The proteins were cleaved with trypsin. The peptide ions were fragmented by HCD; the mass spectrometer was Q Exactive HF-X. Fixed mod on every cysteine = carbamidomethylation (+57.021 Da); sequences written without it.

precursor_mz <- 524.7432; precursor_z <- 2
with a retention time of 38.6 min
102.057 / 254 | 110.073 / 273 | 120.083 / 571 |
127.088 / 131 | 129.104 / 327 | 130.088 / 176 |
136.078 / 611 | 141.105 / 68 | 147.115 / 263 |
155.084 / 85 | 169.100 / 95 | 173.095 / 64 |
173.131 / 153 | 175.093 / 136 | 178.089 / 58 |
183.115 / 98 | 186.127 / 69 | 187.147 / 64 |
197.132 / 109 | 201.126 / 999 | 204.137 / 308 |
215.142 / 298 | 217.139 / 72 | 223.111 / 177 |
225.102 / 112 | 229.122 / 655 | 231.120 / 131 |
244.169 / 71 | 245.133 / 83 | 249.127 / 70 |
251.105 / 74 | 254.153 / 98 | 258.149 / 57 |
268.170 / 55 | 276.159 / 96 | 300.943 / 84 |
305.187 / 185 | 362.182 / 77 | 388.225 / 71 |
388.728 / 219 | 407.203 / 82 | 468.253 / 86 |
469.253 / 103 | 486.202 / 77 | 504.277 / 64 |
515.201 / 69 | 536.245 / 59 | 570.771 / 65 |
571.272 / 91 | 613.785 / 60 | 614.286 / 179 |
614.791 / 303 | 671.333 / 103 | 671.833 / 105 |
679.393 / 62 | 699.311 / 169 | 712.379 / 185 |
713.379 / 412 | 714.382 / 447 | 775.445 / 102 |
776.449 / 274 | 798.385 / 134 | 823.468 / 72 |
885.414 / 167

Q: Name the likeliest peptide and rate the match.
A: {"YSVYEMEK": "99%"}

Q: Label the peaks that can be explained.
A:
102.057  imm(E)
129.104  y1-H2O
130.088  y1-NH3
136.078  imm(Y)
147.115  y1
223.111  a2
251.105  b2
258.149  y2-H2O
276.159  y2
407.203  y3
536.245  y4
699.311  y5
798.385  y6
885.414  y7

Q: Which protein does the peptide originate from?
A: DNA mismatch repair protein MutL (mutL, A0A2X0S420, Brochothrix thermosphacta), residues 606 to 613.